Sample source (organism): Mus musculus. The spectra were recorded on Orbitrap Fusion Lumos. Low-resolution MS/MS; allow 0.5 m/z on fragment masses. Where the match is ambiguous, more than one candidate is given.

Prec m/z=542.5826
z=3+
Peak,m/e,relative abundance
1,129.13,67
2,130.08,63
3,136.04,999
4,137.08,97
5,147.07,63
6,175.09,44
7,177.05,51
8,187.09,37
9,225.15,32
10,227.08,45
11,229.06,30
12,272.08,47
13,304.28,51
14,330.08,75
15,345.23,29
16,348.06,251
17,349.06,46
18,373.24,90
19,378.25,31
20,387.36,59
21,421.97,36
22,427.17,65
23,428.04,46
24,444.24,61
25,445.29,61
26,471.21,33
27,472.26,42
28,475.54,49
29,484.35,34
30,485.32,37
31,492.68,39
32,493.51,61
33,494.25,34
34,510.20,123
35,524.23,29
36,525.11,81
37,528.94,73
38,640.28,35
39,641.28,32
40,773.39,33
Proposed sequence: SHREPPS(+79.97)PADVPEK (almost certain, 99%)
PTMs: phosphorylation on S7; Calculated monoisotopic mass: 1624.7247 Da; Mass error: +0.8 ppm; Intensity explained: 15%; Bond coverage: 5 of 13; Protein match: Phosphofurin acidic cluster sorting protein 2 (Pacs2, Q3V3Q7); Protein positions: 313-326; Species: Mus musculus; Precursor neutral mass: 1624.726 Da
Peak assignments:
373.24 y3
528.94 b10-H3PO4²⁺
147.07 y1
387.36 b7-H3PO4²⁺
472.26 y4
640.28 y6-H2O
773.39 b7-H3PO4
471.21 b9-H3PO4²⁺
225.15 b2
378.25 y7²⁺